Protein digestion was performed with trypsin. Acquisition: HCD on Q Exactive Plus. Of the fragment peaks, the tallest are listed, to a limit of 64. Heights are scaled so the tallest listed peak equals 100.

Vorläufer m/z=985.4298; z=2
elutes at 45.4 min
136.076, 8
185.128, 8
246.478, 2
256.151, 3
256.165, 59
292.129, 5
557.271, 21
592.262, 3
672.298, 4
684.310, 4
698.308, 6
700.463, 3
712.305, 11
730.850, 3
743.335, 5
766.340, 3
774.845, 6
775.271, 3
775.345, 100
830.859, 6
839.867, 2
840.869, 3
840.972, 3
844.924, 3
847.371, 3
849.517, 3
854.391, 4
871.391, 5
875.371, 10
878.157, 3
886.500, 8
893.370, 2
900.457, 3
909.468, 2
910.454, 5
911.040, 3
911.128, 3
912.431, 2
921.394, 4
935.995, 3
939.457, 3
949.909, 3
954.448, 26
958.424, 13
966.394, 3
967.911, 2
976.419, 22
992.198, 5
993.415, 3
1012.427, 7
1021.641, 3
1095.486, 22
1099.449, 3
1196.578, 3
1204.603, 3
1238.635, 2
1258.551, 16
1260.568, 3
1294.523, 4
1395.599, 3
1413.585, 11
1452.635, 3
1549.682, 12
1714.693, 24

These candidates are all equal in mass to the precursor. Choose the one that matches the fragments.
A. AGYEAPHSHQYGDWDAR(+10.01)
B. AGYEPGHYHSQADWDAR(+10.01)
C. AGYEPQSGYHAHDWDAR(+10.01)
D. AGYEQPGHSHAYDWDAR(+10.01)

B, peptide AGYEPGHYHSQADWDAR(+10.01).

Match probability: 99%
Peaks accounted for: imm Y 136.076 | y1 185.128 | y2 256.165 | b3 292.129 | y4 557.271 | internal PGHYH 592.262 | y5 672.298 | a7 684.310 | y11++ 698.308 | b7 712.305 | y6 743.335 | y13-H2O++ 766.340 | y13++ 775.345 | y14-H2O++ 830.859 | y14++ 839.867 | a8 847.371 | y7 871.391 | b8 875.371 | b16++ 893.370 | y15++ 921.394 | y16++ 949.909 | y8 958.424 | precursor-H2O++ 976.419 | b9 1012.427 | y9 1095.486 | y10 1258.551 | y11 1395.599 | b13 1413.585 | y12 1452.635 | y13 1549.682 | b15 1714.693